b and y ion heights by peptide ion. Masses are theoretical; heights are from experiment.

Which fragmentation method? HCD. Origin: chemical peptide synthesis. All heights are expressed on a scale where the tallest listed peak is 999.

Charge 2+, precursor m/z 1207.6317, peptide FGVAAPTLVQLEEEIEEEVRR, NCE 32
(985.015 999) y16 2+
(175.119 963) y1
(430.288 456) y3
(688.374 450) y5
(559.331 384) y4
(446.240 362) b5
(1188.585 321) y9
(375.203 318) b4
(304.166 301) b3
(1020.534 291) y17 2+
(930.500 286) y7
(1059.543 278) y8
(1056.053 228) y18 2+
(856.493 218) b9
(757.424 173) b8
(1969.024 172) y16
(205.097 145) b2
(817.416 133) y6
(984.551 117) b10
(885.965 116) y14 2+
(1558.771 115) y12
(1317.628 106) y10
(1134.098 91) y20 2+
(1657.839 88) y13
(644.340 84) b7
(829.423 83) y13 2+
(779.889 79) y12 2+
(1105.587 79) y19 2+
(1097.635 77) b11
(1430.712 77) y11
(331.220 69) y2
(543.293 58) b6

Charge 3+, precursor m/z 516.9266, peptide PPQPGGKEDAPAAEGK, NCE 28
(572.304 999) y6
(613.804 803) y13 2+
(204.134 539) y2
(726.360 538) y15 2+
(673.323 527) b14 2+
(453.719 524) b9 2+
(286.656 460) y6 2+
(489.238 452) b10 2+
(643.341 290) y7
(323.171 275) b3
(475.251 266) y5
(396.206 248) b8 2+
(147.113 228) y1
(758.368 215) y8
(608.801 197) b13 2+
(662.362 177) b7
(1226.601 132) y13
(195.113 126) b2
(565.278 125) y12 2+

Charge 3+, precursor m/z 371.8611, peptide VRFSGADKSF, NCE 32
(547.299 999) b5
(256.177 604) b2
(496.240 487) y4
(381.213 256) y3
(403.245 240) b3
(166.086 200) y1
(490.277 190) b4
(253.118 183) y2
(567.277 113) y5
(624.299 98) y6
(733.363 62) b7
(507.754 58) y9 2+
(474.749 55) b9 2+
(618.336 54) b6
(284.142 43) y5 2+
(245.642 23) b4 2+
(711.331 18) y7
(274.153 15) b5 2+
(202.126 7) b3 2+
(367.185 5) b7 2+
(248.624 4) y4 2+
(128.592 4) b2 2+
(356.169 3) y7 2+